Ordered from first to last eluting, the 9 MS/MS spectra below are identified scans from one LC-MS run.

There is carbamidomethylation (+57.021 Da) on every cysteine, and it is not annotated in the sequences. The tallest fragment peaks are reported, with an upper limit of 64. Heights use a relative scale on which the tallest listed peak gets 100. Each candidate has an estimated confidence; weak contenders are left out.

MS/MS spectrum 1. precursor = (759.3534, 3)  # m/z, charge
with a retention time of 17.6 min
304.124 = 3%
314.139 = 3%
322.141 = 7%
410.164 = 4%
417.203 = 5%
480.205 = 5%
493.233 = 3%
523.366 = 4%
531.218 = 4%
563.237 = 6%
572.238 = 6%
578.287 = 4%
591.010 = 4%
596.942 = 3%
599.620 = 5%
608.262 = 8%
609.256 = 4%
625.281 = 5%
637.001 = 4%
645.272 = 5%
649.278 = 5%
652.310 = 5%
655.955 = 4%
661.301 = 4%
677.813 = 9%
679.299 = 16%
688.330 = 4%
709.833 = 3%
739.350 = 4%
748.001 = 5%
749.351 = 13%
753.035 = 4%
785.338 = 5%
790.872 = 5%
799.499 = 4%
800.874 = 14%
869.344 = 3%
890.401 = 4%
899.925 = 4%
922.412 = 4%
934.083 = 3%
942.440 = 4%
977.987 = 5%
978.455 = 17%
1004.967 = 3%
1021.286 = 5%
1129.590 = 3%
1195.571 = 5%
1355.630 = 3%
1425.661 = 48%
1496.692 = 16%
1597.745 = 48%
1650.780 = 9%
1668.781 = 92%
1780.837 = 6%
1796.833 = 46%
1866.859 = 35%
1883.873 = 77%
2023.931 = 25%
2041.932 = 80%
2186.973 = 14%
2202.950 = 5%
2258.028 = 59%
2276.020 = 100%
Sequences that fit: {"AYSASQATAASNAASSSRSTSGSR": "90%"}
Elemental formula: C88H146N32O39
Monoisotopic mass: 2275.0425 Da
Intensity explained: 71%
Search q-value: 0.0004
Observed mass: 2275.038 Da
Order not shown by the fragments: A1-Y2, S11-R24
Peak identities: y14++ at 677.813 | y15 at 1425.661 | y16 at 1496.692 | y17 at 1597.745 | y18 at 1668.781 | y19 at 1796.833 | y20 at 1883.873 | y20++ at 942.440 | y21+++ at 652.310 | y22 at 2041.932 | b3 at 322.141 | b5 at 480.205 | b6 at 608.262 | b7 at 679.299 | b10 at 922.412 | y18-H2O at 1650.780 | y19-NH3++ at 890.401 | y20-NH3 at 1866.859 | y22-H2O at 2023.931 | y23-H2O at 2186.973 | b3-H2O at 304.124 | p at 2276.020

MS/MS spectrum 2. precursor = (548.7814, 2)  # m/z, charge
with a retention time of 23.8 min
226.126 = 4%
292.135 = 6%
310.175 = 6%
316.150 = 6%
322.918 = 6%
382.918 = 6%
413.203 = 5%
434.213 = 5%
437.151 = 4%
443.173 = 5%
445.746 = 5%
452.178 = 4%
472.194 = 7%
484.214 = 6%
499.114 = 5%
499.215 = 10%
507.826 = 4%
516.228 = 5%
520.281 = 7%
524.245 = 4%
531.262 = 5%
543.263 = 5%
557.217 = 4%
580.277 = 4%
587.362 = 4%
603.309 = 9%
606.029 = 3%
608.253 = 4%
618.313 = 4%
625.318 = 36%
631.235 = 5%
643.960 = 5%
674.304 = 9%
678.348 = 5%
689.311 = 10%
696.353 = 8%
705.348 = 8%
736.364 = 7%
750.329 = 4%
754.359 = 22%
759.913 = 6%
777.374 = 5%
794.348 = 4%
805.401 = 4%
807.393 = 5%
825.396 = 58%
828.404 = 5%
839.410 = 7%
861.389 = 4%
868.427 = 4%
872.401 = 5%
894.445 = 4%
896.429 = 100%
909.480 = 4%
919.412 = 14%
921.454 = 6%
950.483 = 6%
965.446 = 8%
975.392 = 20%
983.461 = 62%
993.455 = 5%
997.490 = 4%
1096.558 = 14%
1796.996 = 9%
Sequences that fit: {"LSAAESEVYK": "99%"}
Elemental formula: C48H77N11O18
Monoisotopic mass: 1095.5448 Da
Intensity explained: 50%
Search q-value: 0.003
Observed mass: 1095.548 Da
Order not shown by the fragments: S6-V8, Y9-K10
Peak identities: y2 at 310.175 | y5 at 625.318 | y6 at 754.359 | y7 at 825.396 | y7++ at 413.203 | y8 at 896.429 | y9 at 983.461 | y4-H2O at 520.281 | y7-H2O at 807.393 | y9-H2O at 965.446 | int(SEV) at 316.150

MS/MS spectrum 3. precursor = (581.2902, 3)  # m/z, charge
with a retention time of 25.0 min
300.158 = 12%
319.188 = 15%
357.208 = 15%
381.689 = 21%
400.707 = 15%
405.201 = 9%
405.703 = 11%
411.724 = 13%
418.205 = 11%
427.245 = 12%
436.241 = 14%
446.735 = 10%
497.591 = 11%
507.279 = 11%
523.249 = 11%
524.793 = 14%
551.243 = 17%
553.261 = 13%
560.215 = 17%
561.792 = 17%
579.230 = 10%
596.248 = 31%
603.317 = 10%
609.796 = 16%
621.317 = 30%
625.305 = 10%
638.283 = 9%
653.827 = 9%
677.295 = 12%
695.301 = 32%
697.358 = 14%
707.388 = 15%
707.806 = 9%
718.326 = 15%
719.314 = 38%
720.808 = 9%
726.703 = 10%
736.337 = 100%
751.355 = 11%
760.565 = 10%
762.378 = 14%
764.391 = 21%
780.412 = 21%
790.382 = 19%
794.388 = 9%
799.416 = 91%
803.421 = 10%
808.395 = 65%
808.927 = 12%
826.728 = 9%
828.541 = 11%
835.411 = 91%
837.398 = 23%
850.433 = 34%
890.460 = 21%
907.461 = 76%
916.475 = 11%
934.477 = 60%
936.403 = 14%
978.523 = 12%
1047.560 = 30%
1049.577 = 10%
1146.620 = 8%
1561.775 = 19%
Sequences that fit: {"GSGEQHVLVVDNATSTK": "99%"}
Elemental formula: C72H120N22O28
Monoisotopic mass: 1740.8642 Da
Intensity explained: 59%
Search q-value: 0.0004
Observed mass: 1740.849 Da
Order not shown by the fragments: G1-S2, G3-H6, T14-K17
Peak identities: y4 at 436.241 | y5 at 507.279 | y6 at 621.317 | y7 at 736.337 | y8 at 835.411 | y8++ at 418.205 | y9 at 934.477 | y10 at 1047.560 | y11 at 1146.620 | y15++ at 799.416 | b6 at 596.248 | b7 at 695.301 | b8 at 808.395 | b9 at 907.461 | b13++ at 653.827 | y6-H2O at 603.317 | y7-H2O at 718.326 | y7-NH3 at 719.314 | y9-H2O at 916.475 | y13-H2O++ at 697.358 | y14-NH3++ at 762.378 | b7-H2O at 677.295 | b8-H2O at 790.382 | b12-NH3++ at 609.796

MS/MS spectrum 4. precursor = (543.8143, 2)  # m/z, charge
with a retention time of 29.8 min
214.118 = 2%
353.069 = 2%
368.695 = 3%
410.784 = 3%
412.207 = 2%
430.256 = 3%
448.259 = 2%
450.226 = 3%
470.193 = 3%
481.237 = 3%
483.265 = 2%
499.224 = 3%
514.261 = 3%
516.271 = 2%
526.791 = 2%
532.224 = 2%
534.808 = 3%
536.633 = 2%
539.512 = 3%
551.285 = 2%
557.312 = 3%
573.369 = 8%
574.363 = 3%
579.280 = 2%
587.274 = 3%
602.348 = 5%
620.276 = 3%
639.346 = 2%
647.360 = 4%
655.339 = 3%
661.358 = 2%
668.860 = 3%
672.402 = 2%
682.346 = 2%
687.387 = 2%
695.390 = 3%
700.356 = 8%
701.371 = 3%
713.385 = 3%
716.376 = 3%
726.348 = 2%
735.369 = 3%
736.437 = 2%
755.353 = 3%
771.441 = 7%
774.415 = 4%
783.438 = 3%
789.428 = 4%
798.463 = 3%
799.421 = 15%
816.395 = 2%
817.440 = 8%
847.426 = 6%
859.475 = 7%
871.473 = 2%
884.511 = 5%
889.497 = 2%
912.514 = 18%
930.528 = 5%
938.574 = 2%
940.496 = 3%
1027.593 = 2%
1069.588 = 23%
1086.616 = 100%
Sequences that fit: {"RIEDVSVLR": "98%"}
Elemental formula: C46H83N15O15
Monoisotopic mass: 1085.6193 Da
Intensity explained: 20%
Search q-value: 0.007
Observed mass: 1085.614 Da
Order not shown by the fragments: E3-D4, V5-S6
Peak identities: y5 at 573.369 | y7 at 817.440 | y8 at 930.528 | b4 at 514.261 | b6 at 700.356 | b7 at 799.421 | b8 at 912.514 | b6-H2O at 682.346 | p-H2O++ at 534.808

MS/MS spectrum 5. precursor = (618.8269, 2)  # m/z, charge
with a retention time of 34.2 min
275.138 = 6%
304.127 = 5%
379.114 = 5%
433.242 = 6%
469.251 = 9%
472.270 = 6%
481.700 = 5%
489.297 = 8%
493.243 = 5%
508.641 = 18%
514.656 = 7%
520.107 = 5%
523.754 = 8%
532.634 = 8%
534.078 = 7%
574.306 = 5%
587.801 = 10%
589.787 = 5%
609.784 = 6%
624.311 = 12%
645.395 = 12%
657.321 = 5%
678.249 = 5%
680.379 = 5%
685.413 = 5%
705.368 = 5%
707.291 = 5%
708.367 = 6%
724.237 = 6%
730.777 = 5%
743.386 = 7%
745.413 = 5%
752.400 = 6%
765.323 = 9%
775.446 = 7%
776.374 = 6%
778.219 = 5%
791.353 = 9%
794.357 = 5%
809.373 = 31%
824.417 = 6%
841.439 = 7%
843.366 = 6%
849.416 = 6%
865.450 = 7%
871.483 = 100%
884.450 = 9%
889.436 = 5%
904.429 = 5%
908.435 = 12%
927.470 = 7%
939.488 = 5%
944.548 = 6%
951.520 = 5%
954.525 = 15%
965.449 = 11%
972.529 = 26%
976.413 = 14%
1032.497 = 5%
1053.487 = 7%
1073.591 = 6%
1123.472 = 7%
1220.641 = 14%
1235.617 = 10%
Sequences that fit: {"YTTPEGVQITK": "99%"}
Elemental formula: C55H89N13O19
Monoisotopic mass: 1235.6398 Da
Intensity explained: 29%
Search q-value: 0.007
Observed mass: 1235.639 Da
Order not shown by the fragments: P4-E5, G6-V7, Q8-K11
Peak identities: y4 at 489.297 | y6 at 645.395 | y8 at 871.483 | y9 at 972.529 | y10 at 1073.591 | y4-NH3 at 472.270 | y9-H2O at 954.525

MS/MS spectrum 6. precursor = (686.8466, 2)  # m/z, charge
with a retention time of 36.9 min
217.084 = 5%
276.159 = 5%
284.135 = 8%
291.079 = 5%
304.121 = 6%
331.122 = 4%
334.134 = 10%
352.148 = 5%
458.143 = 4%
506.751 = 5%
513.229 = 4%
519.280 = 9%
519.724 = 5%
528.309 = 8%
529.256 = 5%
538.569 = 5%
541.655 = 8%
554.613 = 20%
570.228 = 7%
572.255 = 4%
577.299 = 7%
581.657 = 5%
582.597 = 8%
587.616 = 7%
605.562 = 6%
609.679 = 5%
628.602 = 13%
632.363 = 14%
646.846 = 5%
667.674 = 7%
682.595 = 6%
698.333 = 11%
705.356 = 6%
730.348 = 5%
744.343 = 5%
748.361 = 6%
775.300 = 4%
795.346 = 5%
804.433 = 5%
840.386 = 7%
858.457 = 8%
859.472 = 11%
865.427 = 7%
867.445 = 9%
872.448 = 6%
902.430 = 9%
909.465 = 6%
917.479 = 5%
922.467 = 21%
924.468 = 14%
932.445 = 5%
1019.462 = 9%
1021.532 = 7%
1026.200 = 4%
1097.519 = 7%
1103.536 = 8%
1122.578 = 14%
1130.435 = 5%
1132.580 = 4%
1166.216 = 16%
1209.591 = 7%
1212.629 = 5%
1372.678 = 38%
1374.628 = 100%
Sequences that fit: {"YSTVGSLM[Oxidation]GNLSK": "90%"}
Elemental formula: C58H97N15O21S
Monoisotopic mass: 1371.6704 Da
Intensity explained: 17%
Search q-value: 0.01
Observed mass: 1371.679 Da
Order not shown by the fragments: G5-K13
Peak identities: y9 at 922.467 | y10 at 1021.532 | y11 at 1122.578 | y12 at 1209.591 | b3 at 352.148 | b3-H2O at 334.134 | p at 1372.678

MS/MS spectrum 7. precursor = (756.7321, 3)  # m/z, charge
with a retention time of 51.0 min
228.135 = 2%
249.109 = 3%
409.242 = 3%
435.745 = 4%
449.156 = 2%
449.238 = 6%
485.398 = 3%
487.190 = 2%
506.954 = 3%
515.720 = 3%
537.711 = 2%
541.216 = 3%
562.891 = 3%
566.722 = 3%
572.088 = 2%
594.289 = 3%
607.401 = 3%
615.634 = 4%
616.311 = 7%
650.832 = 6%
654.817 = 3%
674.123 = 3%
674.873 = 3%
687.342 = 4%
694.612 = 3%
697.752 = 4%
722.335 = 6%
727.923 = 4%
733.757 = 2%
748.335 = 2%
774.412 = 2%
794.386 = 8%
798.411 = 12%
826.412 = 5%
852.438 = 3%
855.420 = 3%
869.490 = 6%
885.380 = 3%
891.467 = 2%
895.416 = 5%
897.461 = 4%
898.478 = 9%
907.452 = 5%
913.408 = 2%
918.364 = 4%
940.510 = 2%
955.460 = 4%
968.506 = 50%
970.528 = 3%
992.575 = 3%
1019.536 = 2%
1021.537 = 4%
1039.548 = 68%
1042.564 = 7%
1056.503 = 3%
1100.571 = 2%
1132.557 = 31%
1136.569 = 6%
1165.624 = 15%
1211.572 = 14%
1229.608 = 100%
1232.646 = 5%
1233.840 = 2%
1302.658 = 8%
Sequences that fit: {"DALREGVGVAAPPEIAQQM[Oxidation]TAK": "90%"}
Elemental formula: C96H162N28O33S
Monoisotopic mass: 2267.1580 Da
Intensity explained: 58%
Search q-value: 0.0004
Observed mass: 2267.174 Da
Order not shown by the fragments: D1-G8, P13-A16, Q18-K22
Peak identities: y5 at 594.289 | y6 at 722.335 | y10 at 1132.557 | y11 at 1229.608 | y12++ at 650.832 | b8 at 798.411 | b9 at 897.461 | b9++ at 449.238 | b10 at 968.506 | b11 at 1039.548 | b11-H2O at 1021.537 | a10 at 940.510

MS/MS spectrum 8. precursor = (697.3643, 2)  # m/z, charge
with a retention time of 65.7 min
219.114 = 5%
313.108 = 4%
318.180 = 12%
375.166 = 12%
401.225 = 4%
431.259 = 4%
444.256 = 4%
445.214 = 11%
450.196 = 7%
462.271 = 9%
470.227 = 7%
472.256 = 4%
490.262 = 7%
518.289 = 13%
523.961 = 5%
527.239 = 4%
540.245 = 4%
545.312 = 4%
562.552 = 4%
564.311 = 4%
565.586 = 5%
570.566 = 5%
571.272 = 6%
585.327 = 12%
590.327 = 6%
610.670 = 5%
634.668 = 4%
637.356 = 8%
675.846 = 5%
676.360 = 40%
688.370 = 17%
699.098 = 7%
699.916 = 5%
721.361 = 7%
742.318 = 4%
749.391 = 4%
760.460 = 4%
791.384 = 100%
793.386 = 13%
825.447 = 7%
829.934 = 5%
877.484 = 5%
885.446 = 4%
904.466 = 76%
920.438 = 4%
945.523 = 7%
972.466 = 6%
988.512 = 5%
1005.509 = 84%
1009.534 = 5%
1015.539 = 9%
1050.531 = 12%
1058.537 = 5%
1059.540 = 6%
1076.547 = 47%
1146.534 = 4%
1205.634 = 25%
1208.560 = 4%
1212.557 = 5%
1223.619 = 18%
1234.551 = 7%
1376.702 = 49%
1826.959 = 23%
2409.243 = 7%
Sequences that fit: {"GLFATIDSATIER": "99%"}
Elemental formula: C61H100N16O21
Monoisotopic mass: 1392.7249 Da
Intensity explained: 53%
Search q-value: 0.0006
Observed mass: 1392.714 Da
Order not shown by the fragments: G1-L2, S8-A9, T10-R13
Peak identities: y4 at 518.289 | y6 at 676.360 | y7 at 791.384 | y8 at 904.466 | y9 at 1005.509 | y10 at 1076.547 | y11 at 1223.619 | b3 at 318.180 | b5 at 490.262 | y10-H2O at 1058.537 | b5-H2O at 472.256 | b6-H2O at 585.327 | a5 at 462.271 | y10-H2O isotope at 1059.540

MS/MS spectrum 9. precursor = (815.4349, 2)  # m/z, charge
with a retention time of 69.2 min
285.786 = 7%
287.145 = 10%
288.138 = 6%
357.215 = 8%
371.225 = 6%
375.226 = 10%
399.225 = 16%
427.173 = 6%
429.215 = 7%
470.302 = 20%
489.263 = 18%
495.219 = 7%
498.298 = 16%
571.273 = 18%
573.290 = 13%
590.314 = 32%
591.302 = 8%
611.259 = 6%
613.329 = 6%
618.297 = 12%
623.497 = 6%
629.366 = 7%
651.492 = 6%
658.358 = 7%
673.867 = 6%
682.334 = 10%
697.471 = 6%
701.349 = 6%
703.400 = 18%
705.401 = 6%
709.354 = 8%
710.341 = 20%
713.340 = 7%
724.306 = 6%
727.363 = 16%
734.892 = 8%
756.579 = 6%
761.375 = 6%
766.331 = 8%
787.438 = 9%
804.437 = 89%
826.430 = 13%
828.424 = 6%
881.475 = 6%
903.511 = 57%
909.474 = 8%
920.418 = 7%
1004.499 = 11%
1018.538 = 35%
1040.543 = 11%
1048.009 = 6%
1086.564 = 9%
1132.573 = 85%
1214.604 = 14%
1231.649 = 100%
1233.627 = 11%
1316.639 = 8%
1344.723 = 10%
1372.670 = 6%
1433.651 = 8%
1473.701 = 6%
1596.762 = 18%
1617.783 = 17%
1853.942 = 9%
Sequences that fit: {"GDIIVNDVTLTNDLK": "99%"}
Elemental formula: C70H120N18O26
Monoisotopic mass: 1628.8621 Da
Intensity explained: 63%
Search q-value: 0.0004
Observed mass: 1628.855 Da
Order not shown by the fragments: G1-I3, D13-K15
Peak identities: y3 at 375.226 | y4 at 489.263 | y5 at 590.314 | y6 at 703.400 | y7 at 804.437 | y8 at 903.511 | y9 at 1018.538 | y10 at 1132.573 | y11 at 1231.649 | y12 at 1344.723 | b4 at 399.225 | b5 at 498.298 | b7 at 727.363 | b8 at 826.430 | b10 at 1040.543 | y3-H2O at 357.215 | y5-NH3 at 573.290 | y11-NH3 at 1214.604 | b7-H2O at 709.354 | b7-NH3 at 710.341 | b9-H2O at 909.474 | a4 at 371.225

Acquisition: Proteins were digested with trypsin. Spectra from timsTOF Pro.